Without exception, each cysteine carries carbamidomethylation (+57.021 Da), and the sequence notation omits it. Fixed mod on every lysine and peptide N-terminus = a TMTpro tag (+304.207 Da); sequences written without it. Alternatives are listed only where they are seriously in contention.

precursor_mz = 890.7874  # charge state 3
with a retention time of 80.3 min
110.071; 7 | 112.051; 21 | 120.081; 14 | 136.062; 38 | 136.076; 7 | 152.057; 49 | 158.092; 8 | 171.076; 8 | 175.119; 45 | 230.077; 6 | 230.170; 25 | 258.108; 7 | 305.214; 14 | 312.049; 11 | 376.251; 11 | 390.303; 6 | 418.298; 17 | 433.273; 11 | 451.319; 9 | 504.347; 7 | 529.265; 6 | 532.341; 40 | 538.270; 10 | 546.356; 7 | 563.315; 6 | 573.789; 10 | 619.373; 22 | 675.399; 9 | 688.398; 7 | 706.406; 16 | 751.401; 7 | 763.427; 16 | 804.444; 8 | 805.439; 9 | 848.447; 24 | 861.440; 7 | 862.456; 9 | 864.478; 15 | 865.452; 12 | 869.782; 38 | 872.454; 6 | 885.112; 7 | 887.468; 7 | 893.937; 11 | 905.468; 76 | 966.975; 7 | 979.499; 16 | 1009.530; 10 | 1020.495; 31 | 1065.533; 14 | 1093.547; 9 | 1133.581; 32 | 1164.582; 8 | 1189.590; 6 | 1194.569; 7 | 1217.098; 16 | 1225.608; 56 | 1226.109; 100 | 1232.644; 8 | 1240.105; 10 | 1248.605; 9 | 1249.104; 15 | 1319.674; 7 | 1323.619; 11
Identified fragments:
905.47  y9
175.12  y1
532.34  b3
1133.58  y11
1020.50  y10
848.45  y8
619.37  b4
706.41  b5
763.43  b6
864.48  b7
305.21  intact tag
433.27  b2
376.25  b1
158.09  y1-NH3
1232.64  y12
751.40  y7
504.35  a3
885.11  prec-NH3^3
1319.67  y13
688.40  b5-H2O
563.32  y5
Peptide candidates:
1) AGVSSGTNGGASTSVLDGPSTSSTIR (prob. 99%)
Elemental formula: C102[13C]7H185N31[15N]2O44; Monoisotopic mass: 2669.3429 Da; Precursor error: -0.9 ppm; Bond coverage: 16 of 25; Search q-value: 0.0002; Source protein: Melanoma-associated antigen D4 (MAGED4, Q96JG8); Protein positions: 698-723; Taxon: Homo sapiens

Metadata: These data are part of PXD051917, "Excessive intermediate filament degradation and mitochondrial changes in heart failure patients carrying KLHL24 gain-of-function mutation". Organism of origin: Homo sapiens. Protease: trypsin. Fragment spectra were generated by HCD and measured on Orbitrap Exploris 480.